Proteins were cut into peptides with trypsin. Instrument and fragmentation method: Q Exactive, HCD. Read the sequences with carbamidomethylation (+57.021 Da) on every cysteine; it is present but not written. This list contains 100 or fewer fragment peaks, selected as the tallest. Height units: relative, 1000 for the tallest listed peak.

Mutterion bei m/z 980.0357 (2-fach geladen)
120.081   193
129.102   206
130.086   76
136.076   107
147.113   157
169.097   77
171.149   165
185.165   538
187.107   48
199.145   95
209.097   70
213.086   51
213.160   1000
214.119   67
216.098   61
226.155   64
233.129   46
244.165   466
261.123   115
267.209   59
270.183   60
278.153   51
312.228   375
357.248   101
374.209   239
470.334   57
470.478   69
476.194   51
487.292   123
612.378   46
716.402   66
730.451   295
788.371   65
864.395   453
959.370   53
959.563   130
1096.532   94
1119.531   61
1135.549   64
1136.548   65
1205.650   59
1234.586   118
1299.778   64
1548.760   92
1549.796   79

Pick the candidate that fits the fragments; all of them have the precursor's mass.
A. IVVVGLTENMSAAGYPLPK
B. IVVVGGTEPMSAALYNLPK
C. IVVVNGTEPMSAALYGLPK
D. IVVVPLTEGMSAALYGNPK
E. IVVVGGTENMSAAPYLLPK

E, IVVVGGTENMSAAPYLLPK.

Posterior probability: 99%
Peak identities:
y1-H2O: 129.102
y1-NH3: 130.086
imm. Y: 136.076
y1: 147.113
AP internal: 169.097
VV-CO internal: 171.149
a2: 185.165
VV internal: 199.145
b2: 213.160
VGG internal: 214.119
GGT internal: 216.098
y2-H2O: 226.155
PY-CO internal: 233.129
y2: 244.165
PY internal: 261.123
b3: 312.228
y3: 357.248
PYL internal: 374.209
y4: 470.334
PYLL internal: 487.292
y6: 730.451
y9: 959.563
y15: 1548.760